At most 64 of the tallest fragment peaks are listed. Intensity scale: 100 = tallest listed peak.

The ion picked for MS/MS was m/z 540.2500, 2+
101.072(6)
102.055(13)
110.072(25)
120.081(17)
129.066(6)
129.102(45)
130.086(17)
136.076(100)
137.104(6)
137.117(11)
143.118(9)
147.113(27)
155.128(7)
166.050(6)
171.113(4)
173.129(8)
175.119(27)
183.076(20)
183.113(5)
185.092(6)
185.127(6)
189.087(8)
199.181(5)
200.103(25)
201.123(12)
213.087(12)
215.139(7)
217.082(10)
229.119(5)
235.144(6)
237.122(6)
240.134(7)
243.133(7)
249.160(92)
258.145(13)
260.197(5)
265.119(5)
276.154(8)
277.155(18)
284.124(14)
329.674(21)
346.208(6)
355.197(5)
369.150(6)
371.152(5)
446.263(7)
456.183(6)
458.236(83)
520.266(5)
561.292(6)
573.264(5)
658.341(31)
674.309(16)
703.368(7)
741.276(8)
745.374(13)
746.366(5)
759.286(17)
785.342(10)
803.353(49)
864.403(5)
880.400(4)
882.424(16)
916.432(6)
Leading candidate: YIETDPAN(deam)R [90%]
Modifications: deamidation on N8 | Precursor error: -7.1 ppm | Species: Homo sapiens | Precursor neutral mass: 1078.485 Da | Order not fixed by the main ion series: P6-N8
Peak assignments: 102.06 is E immonium; 136.08 is Y immonium; 175.12 is y_1; 185.09 is int DP-CO; 189.09 is int TD-CO; 213.09 is int DP; 215.14 is int IE-CO; 217.08 is int TD; 243.13 is int IE; 249.16 is a_2; 277.16 is b_2; 284.12 is int DPA; 458.24 is y_4; 573.26 is y_5; 674.31 is y_6; 785.34 is y_7-H2O; 803.35 is y_7; 916.43 is y_8

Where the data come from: Derived from Homo sapiens. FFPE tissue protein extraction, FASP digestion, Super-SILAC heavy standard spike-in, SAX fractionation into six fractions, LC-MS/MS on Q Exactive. Recorded for this sample: material: prostate tissue, formalin-fixed paraffin-embedded; method: Super-SILAC spike-in standard, SAX fractionation, Q Exactive; extract: whole cell protein extract, FASP digest. Proteins were proteolysed with trypsin. Fragmentation technique: HCD.